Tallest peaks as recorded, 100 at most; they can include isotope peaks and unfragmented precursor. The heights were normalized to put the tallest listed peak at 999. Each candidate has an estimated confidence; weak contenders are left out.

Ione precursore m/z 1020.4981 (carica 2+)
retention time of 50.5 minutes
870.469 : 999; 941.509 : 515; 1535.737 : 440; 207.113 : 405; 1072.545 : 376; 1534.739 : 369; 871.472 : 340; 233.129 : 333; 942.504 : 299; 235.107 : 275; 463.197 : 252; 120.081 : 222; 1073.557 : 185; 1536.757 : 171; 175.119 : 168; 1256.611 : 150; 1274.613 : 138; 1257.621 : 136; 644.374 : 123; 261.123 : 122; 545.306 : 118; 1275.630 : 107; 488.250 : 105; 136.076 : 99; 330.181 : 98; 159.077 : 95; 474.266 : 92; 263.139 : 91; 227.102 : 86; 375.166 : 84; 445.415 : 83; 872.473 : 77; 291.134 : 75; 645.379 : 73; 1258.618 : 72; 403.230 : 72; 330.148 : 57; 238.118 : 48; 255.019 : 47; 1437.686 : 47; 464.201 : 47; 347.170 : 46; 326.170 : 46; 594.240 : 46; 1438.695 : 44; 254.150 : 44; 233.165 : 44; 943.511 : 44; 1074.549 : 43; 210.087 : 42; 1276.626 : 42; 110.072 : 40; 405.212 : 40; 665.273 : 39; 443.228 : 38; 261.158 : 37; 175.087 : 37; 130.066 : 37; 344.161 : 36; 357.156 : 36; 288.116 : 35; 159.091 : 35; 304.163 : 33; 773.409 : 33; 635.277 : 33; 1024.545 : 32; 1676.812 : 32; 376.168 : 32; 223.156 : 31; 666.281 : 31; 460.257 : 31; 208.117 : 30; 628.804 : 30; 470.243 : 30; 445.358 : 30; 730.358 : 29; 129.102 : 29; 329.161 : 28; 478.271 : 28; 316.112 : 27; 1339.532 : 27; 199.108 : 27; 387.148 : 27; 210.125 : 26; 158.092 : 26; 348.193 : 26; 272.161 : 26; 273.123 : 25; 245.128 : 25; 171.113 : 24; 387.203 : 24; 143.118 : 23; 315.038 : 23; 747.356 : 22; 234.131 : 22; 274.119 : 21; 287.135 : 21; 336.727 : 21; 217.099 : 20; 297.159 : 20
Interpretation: SFIGTPYWM(ox)APEVAAVER (70%); SFIGTPYW(ox)MAPEVAAVER (25%)
Identified fragments (best match):
  175.12 y1
  304.16 y2
  403.23 y3
  474.27 y4
  545.31 y5
  644.37 y6
  773.41 y7
  870.47 y8
  941.51 y9
  1274.61 y11
  1437.69 y12
  1534.74 y13
  235.11 b2
  348.19 b3
  405.21 b4
  158.09 y1-17
  287.14 y2-17
  1024.55 y10-64
  1256.61 y11-18
  628.80 y11-18^2+
  217.10 b2-18
  330.18 b3-18
  387.20 b4-18
  488.25 b5-18
  207.11 a2
  143.12 internal IG-28
  159.08 internal GT
  171.11 internal IG
  199.11 internal TP
  227.10 internal PE
  233.13 internal PY-28
  233.17 internal FI-28
  254.15 internal IGT-18
  261.12 internal PY
  261.16 internal FI
  272.16 internal IGT
  326.17 internal PEV
  594.24 internal PYWM(ox)
  665.27 internal PYWM(ox)A
  120.08 immonium F
  136.08 immonium Y
  159.09 immonium W
  208.12 a2 isotope
  234.13 internal PY-28 isotope
  645.38 y6 isotope
  666.28 internal PYWM(ox)A isotope
  871.47 y8 isotope
  872.47 y8 2nd isotope
  1257.62 y11-18 isotope
  1258.62 y11-18 2nd isotope
  1438.70 y12 isotope
  1535.74 y13 isotope

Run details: The sample is from Homo sapiens. The digestion used trypsin. Fragmented using HCD.